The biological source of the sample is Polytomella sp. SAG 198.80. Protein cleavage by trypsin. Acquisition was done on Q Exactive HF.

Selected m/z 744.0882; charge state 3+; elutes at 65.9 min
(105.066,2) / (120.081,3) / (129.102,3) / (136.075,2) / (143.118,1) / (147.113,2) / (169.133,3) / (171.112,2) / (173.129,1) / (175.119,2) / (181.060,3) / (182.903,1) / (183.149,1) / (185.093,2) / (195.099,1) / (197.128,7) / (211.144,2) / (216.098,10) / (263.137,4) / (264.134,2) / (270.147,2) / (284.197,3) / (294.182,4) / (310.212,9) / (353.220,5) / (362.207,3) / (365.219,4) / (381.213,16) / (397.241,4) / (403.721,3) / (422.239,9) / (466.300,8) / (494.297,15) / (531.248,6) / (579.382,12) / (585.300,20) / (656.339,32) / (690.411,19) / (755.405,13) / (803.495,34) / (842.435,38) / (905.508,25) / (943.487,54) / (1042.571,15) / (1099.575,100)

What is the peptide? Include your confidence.
1. SQPSPVLPVLLGVTSVAYGAFK - 0.99

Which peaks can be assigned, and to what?
y1 = 147.113, y2 = 294.182, y3 = 365.219, y4 = 422.239, y5 = 585.300, y6 = 656.339, y7 = 755.405, y8 = 842.435, y9 = 943.487, y10 = 1042.571, y11 = 1099.575, b2 = 216.098, b9 = 905.508, y1-18 = 129.102, int. LG-28 = 143.118, int. PV-28 = 169.133, int. LG = 171.112, int. LP-28 = 183.149, int. PS = 185.093, int. PV = 197.128, int. LP = 211.144, int. LLG = 284.197, int. PVL = 310.212, int. PSPV = 381.213, int. SPVL = 397.241, int. PSPVL = 494.297, int. PVLLGV = 579.382, Imm-F = 120.081, Imm-Y = 136.075

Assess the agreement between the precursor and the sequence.
m/z calculated: 744.0876. Resulting error: +0.8 ppm.

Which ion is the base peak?
The ion observed at m/z 1099.575 is y11. It represents the last 11 residues (GVTSVAYGAFK), charge 1+.

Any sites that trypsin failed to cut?
None present.

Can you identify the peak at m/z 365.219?
The ion at m/z 365.219 is y3, corresponding to the last 3 residues (AFK), charge 1+.